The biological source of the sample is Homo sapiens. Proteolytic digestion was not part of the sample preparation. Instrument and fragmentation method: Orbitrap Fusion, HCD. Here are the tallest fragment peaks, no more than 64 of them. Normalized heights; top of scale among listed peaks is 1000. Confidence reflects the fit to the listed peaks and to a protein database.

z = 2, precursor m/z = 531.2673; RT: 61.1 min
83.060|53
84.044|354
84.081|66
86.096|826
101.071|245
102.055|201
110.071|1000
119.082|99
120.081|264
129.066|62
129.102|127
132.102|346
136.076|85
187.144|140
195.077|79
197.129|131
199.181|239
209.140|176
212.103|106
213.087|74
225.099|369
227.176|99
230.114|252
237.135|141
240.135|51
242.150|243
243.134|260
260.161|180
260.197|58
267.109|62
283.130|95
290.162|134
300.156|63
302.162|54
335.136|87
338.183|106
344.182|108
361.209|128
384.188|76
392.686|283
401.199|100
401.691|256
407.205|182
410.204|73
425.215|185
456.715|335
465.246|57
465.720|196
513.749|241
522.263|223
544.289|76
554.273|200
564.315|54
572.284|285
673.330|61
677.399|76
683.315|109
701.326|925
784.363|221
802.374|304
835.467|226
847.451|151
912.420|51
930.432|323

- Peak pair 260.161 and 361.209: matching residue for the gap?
  A gap of 101.048 fits threonine (T), residue mass 101.048.

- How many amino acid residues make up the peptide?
  Residue count: 9.

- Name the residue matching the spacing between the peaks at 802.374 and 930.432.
  gap=128.058; residue=glutamine (Q); residue mass=128.059

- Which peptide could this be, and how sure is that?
  HSLSFETQL
Certainty: confident

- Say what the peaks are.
  84.044 imm(E-H2O) | 86.096 imm(L/I) | 101.071 imm(Q) | 102.055 imm(E) | 110.071 imm(H) | 120.081 imm(F) | 132.102 y1 | 212.103 internal TQ-H2O | 225.099 b2 | 230.114 internal TQ | 242.150 y2-H2O | 243.134 y2-NH3 | 260.161 y2 | 338.183 b3 | 344.182 y3-NH3 | 361.209 y3 | 392.686 b7-H2O++ | 401.691 b7++ | 407.205 b4-H2O | 425.215 b4 | 456.715 b8-H2O++ | 465.720 b8++ | 522.263 p-H2O++ | 544.289 a5 | 554.273 b5-H2O | 572.284 b5 | 673.330 a6 | 683.315 b6-H2O | 701.326 b6 | 784.363 b7-H2O | 802.374 b7 | 912.420 b8-H2O | 930.432 b8
Further peaks fit a co-eluting peptide: HVLDVIHEV/2 at m/z 530.79, with 237.135 b2 | 384.188 y3 | 465.246 b4 | 564.315 b5 | 677.399 b6